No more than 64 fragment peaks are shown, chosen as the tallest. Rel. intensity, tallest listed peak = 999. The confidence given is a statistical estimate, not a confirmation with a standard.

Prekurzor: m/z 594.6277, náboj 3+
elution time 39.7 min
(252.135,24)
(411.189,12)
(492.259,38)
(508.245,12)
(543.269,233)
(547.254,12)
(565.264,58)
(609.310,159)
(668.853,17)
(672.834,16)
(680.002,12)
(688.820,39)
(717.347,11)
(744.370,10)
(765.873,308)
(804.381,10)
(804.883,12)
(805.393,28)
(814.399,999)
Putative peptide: GPPPTDPYGRPPPYDR 90%
Calculated monoisotopic mass: 1780.8533 Da
Source protein: Cleavage and polyadenylation specificity factor subunit 6 (Cpsf6, Q6NVF9)
Position in protein: 377-392
Observed mass: 1780.861 Da
Fragment matches: b3 at 252.135, int. PPTD at 411.189, int. PPPTD at 508.245, y14(3+) at 543.269, b6-18 at 547.254, b6 at 565.264, y10(2+) at 609.310, y12(2+) at 717.347, y6 at 744.370, y13(2+) at 765.873, b15(2+) at 804.381, b15(2+) 13C at 804.883, y14-18(2+) at 805.393, y14(2+) at 814.399

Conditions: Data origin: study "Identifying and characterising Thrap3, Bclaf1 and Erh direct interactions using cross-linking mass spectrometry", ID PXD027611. Sample from Mus musculus. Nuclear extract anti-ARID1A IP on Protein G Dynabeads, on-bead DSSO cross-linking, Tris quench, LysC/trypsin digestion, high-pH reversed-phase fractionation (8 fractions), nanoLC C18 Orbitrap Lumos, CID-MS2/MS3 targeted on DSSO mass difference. Sample details: strain: mouse embryonic stem cells; material: nuclear extract; treatment: DSSO cross-linking; extract: anti-ARID1A immunoprecipitation, high-pH reversed-phase fractionated. Protein cleavage by trypsin. Fragment spectra were generated by CID and measured on Orbitrap Fusion Lumos.